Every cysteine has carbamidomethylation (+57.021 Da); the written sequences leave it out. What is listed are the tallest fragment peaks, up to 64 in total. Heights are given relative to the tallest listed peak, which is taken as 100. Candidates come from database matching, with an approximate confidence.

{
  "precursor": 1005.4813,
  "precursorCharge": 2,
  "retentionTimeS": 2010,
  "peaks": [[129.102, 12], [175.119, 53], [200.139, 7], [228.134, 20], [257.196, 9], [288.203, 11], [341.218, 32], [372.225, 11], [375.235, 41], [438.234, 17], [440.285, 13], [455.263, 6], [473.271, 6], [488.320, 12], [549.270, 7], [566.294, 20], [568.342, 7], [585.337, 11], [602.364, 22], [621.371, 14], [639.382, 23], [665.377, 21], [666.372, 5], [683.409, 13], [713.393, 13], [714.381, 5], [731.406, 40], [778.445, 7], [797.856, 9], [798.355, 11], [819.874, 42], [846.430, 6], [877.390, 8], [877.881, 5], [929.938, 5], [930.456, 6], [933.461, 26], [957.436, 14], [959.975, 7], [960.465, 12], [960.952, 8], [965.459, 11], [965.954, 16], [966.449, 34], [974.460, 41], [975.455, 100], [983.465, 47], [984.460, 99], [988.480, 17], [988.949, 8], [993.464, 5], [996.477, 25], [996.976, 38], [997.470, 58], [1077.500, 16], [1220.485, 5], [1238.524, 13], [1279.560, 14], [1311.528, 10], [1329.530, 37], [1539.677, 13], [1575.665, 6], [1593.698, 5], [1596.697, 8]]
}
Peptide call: KKDTPLPCDSDENISIR, carrying a sodium ion in place of a proton (+21.982 Da) at an undetermined site (0.90)
Identified fragments: p-NH3²⁺ 13C 997.47 | y1 175.12 | y14²⁺ 819.87 | y3 375.24 | y6 731.41 | p-NH3²⁺ 996.98 | y8 933.46 | p-H2O²⁺ 996.48 | y5 602.36 | b9 1077.50 | b11 1279.56 | b6 683.41 | y6-H2O 713.39 | y4 488.32 | y2 288.20 | y5-NH3 585.34 | b3 372.23 | b2 257.20 | y15²⁺ 877.39 | y7 846.43 | b4 473.27 | b4-H2O 455.26 | y6-NH3 714.38

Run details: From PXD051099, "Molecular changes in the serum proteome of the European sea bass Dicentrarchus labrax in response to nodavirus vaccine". Taxonomy: Dicentrarchus labrax. Sample conditions: material: blood serum. Digestion: trypsin. Spectra from Orbitrap Exploris 480.